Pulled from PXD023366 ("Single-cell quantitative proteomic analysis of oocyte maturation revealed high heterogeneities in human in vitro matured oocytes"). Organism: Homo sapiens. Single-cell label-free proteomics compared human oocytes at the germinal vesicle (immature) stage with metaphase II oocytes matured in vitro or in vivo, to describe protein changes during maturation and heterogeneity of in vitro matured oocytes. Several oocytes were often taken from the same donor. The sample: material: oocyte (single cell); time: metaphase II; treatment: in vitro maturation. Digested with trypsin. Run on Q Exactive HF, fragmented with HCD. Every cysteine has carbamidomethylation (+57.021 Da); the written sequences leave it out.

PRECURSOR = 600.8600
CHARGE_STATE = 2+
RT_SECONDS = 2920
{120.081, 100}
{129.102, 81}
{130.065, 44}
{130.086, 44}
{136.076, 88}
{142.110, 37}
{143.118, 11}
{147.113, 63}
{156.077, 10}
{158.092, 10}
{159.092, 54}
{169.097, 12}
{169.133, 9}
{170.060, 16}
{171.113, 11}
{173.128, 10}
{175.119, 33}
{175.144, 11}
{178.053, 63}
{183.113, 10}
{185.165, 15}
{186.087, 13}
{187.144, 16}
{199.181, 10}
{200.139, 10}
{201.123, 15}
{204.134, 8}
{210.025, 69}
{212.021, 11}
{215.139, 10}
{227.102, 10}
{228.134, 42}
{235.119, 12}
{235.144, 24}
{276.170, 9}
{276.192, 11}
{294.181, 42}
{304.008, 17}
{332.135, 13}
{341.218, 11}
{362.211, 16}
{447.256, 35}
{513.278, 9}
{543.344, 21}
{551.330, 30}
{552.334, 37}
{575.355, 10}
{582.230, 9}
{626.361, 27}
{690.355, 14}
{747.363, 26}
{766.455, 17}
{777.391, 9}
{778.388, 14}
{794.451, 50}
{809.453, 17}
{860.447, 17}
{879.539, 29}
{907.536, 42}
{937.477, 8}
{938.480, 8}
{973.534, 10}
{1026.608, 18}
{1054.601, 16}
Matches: {"DRAGLLPALFK": "99%"}
Precursor error: +2.3 ppm
Share of listed intensity explained: 38%
Protein's organism: Homo sapiens
Precursor neutral mass: 1199.705 Da
Residues the ladder does not order: R2-L5
Matched peaks: {"F immonium": 120.08, "y1-H2O": 129.10, "y1-NH3": 130.09, "y1": 147.11, "y2-H2O": 276.17, "y2": 294.18, "b7²⁺": 362.21, "b5": 513.28, "y10²⁺": 543.34, "y5": 575.36, "b6": 626.36, "a8": 766.46, "b8": 794.45, "a9": 879.54, "b9": 907.54, "a10": 1026.61, "b10": 1054.60}